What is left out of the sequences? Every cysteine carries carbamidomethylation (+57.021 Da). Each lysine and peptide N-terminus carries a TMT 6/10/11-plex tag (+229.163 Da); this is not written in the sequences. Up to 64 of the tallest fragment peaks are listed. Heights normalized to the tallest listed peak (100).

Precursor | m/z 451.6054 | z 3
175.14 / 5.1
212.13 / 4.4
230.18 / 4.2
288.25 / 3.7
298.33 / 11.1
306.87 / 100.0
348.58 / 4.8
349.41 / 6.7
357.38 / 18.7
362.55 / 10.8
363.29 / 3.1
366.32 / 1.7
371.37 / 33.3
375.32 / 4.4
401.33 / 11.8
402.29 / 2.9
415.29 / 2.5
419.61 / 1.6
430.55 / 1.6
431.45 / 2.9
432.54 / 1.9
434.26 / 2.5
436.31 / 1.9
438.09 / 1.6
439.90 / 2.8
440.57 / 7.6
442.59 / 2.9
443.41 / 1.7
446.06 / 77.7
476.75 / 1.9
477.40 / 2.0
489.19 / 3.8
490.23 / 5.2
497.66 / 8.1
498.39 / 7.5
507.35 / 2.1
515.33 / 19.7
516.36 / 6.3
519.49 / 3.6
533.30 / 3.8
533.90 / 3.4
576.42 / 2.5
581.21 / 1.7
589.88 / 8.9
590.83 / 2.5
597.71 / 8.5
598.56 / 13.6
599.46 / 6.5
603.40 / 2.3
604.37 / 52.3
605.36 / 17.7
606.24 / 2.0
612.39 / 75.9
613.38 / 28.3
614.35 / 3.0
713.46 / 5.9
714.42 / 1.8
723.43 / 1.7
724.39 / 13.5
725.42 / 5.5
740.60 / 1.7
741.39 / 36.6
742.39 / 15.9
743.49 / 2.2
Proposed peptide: LFNHPNILR (99%)
Chemical formula: C60[13C]4H102N17[15N]O14
Monoisotopic mass: 1351.7927 Da
Precursor error: +1.2 ppm
Matched intensity: 64%
Bonds covered: 7 of 8
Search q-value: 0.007
Measured neutral mass: 1351.794 Da
Identified fragments:
ion	m/z
y(1)	175.14
y(2)	288.25
y(5)^2	306.87
b(4)^2	371.37
y(6)^2	375.32
y(3)	401.33
y(3)+i	402.29
b(2)	490.23
y(4)	515.33
y(4)+i	516.36
b(7)^2	533.30
a(3)	576.42
b(8)^2	589.88
b(3)	604.37
b(3)+i	605.36
y(5)	612.39
y(5)+i	613.38
b(4)-NH3	724.39
b(4)-NH3+i	725.42
b(4)	741.39
b(4)+i	742.39

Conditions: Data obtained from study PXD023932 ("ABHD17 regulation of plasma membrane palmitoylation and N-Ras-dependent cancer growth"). Sample source (organism): Homo sapiens. Proteins were digested with trypsin. The spectra were recorded with CID fragmentation. Fragments were measured at unit resolution, so match them within 0.5 m/z.